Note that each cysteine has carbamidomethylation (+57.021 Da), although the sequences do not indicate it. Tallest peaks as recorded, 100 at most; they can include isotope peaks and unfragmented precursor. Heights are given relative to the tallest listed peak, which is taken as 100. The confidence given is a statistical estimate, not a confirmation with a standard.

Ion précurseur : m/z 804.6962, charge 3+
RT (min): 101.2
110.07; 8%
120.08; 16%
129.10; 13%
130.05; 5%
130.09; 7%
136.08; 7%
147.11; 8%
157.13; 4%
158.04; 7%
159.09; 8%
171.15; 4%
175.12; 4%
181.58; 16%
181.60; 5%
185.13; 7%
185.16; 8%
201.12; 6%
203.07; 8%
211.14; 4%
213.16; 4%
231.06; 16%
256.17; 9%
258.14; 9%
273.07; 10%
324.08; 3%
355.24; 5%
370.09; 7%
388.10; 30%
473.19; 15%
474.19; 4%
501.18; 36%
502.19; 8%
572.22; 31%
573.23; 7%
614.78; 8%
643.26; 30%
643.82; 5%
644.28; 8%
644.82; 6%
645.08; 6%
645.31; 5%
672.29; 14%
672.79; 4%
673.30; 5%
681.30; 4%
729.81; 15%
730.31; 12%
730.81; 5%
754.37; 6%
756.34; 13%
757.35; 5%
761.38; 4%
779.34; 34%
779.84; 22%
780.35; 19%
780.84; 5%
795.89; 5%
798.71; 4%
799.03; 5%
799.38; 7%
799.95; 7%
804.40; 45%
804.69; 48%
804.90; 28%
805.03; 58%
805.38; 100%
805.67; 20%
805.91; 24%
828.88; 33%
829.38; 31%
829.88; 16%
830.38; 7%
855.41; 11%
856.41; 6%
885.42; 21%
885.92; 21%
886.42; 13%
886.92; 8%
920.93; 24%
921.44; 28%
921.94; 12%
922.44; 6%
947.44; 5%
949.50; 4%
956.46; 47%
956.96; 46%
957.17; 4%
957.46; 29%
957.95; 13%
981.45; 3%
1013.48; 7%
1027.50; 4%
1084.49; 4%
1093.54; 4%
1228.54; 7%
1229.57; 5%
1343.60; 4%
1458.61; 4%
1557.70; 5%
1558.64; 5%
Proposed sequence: no confident match

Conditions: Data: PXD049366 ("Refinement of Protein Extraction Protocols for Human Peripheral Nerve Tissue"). This one is from Homo sapiens. Conditions of this sample: material: sural nerve tissue, fresh frozen; extract: RIPA buffer then 8 M urea, Bullet Blender; dose: 4700 µg tissue. Proteolysis: trypsin. The measurements used Orbitrap Eclipse as the mass spectrometer and HCD for fragmentation.